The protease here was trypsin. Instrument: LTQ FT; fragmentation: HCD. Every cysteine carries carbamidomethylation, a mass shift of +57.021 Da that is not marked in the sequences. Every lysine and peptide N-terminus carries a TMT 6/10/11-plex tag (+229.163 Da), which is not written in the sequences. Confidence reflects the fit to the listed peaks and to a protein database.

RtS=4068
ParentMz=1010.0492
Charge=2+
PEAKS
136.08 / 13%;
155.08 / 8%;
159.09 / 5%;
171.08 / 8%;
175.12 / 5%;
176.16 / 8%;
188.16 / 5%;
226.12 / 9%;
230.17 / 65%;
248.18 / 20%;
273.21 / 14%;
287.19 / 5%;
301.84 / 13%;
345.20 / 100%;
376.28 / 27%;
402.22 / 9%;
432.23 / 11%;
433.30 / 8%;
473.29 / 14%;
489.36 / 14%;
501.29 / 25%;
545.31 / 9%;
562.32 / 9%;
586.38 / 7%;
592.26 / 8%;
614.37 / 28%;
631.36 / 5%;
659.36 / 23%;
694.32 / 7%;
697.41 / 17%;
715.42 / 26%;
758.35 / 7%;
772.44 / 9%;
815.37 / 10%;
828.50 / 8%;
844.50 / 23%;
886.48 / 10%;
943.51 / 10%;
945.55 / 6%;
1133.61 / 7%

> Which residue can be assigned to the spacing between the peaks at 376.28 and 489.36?
Delta = 113.08; match: leucine or isoleucine (L/I) (residue mass 113.08).

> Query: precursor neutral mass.
In daltons, 2018.084, from (m/z − 1.00728) × 2.

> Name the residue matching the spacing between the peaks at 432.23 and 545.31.
Gap 113.08: leucine or isoleucine (L/I), residue mass 113.08.

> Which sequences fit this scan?
DSLNLNGMTPEELK 0.99

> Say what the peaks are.
cleaved tag (230.17), b1 (345.20), y1 (376.28), b2 (432.23), y2 (489.36), b3 (545.31), a4 (631.36), b4 (659.36), b5 (772.44), y5 (844.50), b6 (886.48), b7 (943.51), y6 (945.55), y8 (1133.61)